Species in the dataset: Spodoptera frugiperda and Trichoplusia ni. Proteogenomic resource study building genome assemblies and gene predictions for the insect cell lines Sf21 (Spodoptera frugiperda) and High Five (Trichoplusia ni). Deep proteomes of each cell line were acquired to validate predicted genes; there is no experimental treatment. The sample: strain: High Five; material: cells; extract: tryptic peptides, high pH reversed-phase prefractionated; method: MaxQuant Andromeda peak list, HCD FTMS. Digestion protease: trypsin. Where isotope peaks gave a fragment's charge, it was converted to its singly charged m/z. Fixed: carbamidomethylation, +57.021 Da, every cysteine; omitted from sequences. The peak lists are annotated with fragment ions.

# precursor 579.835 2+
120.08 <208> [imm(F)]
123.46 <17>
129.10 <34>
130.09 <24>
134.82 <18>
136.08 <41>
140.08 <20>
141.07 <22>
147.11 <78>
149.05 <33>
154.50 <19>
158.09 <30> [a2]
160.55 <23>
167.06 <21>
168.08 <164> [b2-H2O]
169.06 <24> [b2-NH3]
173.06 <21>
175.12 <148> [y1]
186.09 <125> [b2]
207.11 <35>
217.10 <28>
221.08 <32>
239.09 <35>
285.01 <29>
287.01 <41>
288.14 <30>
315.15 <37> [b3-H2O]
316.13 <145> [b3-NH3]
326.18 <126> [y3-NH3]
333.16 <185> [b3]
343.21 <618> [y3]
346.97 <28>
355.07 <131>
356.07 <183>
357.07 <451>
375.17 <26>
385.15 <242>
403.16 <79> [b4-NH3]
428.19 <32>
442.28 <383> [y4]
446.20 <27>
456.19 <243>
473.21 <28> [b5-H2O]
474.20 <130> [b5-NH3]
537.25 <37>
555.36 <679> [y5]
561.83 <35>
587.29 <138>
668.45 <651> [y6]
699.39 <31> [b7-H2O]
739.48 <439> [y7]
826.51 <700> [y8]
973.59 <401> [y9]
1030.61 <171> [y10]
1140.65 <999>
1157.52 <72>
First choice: QGFSALLVPAR - confident, 99%
Modifications: none
Molecular formula: C53H87N15O14
Theoretical neutral mass: 1157.6557 Da
Intensity explained: 63%
Backbone bonds with an ion: 9 of 10
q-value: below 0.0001
Protein: Regulator of chromosome condensation-like (LOC113505125, A0A7E5WT37)
Residues: 231-241
Taxon: Trichoplusia ni
Measured neutral mass: 1157.655 Da